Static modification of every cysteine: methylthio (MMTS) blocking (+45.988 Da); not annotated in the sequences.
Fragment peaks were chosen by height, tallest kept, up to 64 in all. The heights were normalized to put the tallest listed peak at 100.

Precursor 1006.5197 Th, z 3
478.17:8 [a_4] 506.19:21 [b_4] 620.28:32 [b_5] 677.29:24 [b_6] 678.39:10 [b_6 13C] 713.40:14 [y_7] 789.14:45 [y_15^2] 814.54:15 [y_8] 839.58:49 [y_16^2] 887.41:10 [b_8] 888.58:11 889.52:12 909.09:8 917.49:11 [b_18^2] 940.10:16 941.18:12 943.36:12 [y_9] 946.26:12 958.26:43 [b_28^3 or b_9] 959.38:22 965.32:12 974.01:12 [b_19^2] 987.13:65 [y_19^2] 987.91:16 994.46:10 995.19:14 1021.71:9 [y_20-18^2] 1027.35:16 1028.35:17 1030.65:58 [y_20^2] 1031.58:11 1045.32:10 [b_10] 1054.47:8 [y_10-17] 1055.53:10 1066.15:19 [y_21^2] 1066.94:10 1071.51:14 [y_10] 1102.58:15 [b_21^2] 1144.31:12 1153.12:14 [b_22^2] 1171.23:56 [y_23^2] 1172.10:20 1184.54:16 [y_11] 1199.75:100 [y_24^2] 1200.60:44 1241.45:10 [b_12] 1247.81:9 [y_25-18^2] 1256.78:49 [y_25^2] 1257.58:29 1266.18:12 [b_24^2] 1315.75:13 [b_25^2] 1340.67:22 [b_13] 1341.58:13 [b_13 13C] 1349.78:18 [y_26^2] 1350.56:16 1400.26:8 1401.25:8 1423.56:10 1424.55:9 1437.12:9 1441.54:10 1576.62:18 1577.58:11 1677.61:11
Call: [-17.0265]-QAHWNGPLASPVVTPTGHLQETPEVVAAK (near certain)
Modified residues: cyclisation to pyroglutamate on the N-terminus
Molecular formula: C136H209N37O41
Calculated monoisotopic mass: 3016.5407 Da
Error: -1.1 ppm
Bonds covered: 17 of 28
Organism: Bemisia tabaci
Measured neutral mass: 3016.537 Da
Residues whose order the peaks leave open: Q1-H3, P7-L8, P11-V12, P15-H18, P23-E24, V26-K29

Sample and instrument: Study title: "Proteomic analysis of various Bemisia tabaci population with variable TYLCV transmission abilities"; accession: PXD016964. The origin of the sample is Bemisia tabaci. Adults ground in liquid nitrogen, TCA-acetone precipitation, urea solubilisation, DTT reduction, MMTS blocking, trypsin digestion, SPE desalting; nanoLC C18 on LTQ Orbitrap Velos, top-10 DDA, triplicate injections with blanks. Proteolysis: trypsin. What were the spectra measured on? LTQ Orbitrap Velos. Expect fragment mass errors of up to 0.5 m/z.